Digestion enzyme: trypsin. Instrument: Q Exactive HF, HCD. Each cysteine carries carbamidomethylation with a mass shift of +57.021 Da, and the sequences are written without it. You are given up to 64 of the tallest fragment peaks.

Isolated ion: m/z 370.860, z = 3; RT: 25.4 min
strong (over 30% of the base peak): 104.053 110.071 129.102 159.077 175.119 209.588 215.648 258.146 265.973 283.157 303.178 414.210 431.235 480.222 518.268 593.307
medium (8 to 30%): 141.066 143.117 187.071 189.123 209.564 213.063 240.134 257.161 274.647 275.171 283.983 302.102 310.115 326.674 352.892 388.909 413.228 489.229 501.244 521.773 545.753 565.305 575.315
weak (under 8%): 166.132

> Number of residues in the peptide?
A total of 10 residues.

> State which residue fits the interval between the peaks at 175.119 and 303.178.
Observed difference: 128.059. Matching residue: glutamine (Q). Residue mass: 128.059.

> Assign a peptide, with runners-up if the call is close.
  GIHGDLSQQR	0.99

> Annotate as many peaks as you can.
imm H 110.071
a2 143.117
y1 175.119
y2 303.178
int HGD 310.115
y3-H2O 413.228
y3-NH3 414.210
y3 431.235
b5 480.222
y4-NH3 501.244
y4 518.268
b6 593.307

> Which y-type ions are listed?
y1, y2, y3 and y4.

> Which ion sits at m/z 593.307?
The identity of the m/z 593.307 peak is b6: the first 6 residues (GIHGDL), charge 1+.

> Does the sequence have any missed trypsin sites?
Zero missed sites.

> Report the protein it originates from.
DEAD-box ATP-dependent RNA helicase CshA (cshA, A0A3Q8CBN1, Liquorilactobacillus nagelii), residues 268 to 277 (not unique: other genes encoding it, 1).